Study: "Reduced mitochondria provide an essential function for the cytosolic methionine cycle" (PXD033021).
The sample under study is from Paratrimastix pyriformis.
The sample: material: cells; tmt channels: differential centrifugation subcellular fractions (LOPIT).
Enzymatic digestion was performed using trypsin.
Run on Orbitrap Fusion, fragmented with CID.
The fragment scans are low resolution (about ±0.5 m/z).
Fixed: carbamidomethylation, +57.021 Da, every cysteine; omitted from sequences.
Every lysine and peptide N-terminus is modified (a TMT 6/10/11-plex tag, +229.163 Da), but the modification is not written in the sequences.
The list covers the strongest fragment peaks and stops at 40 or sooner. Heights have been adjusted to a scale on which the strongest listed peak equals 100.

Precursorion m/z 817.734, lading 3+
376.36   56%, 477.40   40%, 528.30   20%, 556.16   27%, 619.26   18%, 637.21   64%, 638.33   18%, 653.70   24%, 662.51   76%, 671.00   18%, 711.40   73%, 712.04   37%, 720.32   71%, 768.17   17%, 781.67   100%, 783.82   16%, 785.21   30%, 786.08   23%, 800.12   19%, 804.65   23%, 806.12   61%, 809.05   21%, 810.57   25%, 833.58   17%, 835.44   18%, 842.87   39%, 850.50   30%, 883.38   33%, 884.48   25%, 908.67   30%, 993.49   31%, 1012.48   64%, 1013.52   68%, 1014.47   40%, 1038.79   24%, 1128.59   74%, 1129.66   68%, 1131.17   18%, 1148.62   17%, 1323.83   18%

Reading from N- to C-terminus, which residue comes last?
Lysine [K].

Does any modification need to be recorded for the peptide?
None.

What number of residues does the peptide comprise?
17 residues.

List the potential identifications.
GSFTDIYDPTIEDMCTK (0.99)

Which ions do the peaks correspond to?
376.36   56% y1, 477.40   40% y2, 528.30   20% ?, 556.16   27% ?, 619.26   18% ?, 637.21   64% y3, 638.33   18% y3 isotope, 653.70   24% ?, 662.51   76% y9^2, 671.00   18% ?, 711.40   73% ?, 712.04   37% ?, 720.32   71% b11^2 or y10^2, 768.17   17% ?, 781.67   100% ?, 783.82   16% ?, 785.21   30% b12^2, 786.08   23% ?, 800.12   19% ?, 804.65   23% ?, 806.12   61% ?, 809.05   21% ?, 810.57   25% ?, 833.58   17% b13-H2O^2, 835.44   18% ?, 842.87   39% b13^2, 850.50   30% b6, 883.38   33% y5, 884.48   25% ?, 908.67   30% ?, 993.49   31% ?, 1012.48   64% y6, 1013.52   68% b7, 1014.47   40% b7 isotope, 1038.79   24% b16^2, 1128.59   74% b8, 1129.66   68% ?, 1131.17   18% ?, 1148.62   17% ?, 1323.83   18% y9

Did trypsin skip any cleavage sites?
No.

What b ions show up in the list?
b6, b7, b8, b12, b13 and b16.